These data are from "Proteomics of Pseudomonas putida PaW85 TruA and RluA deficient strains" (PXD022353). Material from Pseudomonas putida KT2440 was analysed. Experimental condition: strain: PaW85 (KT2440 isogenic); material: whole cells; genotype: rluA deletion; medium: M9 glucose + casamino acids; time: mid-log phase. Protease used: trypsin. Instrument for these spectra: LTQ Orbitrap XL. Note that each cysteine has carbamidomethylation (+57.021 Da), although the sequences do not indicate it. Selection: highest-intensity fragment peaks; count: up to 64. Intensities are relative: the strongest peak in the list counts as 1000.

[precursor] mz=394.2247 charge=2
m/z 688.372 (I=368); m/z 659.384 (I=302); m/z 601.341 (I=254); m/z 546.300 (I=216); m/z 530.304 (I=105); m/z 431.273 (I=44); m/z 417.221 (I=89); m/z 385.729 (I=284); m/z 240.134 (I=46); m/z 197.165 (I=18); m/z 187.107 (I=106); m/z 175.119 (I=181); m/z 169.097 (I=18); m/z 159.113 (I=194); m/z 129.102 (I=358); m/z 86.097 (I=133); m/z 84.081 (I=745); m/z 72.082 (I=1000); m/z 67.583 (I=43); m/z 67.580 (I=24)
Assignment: VSALNQR
Reliability: 95%
Monoisotopic mass: 786.4348 Da
Intensity explained: 55%
Bond coverage: 5 of 6
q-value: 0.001
Taxon: Pseudomonas putida
Peak annotations: 175.119 (y1) | 417.221 (y3) | 530.304 (y4) | 601.341 (y5) | 688.372 (y6) | 187.107 (b2) | 169.097 (b2-H2O) | 240.134 (b3-H2O) | 159.113 (a2) | 72.082 (immonium V) | 86.097 (immonium L/I)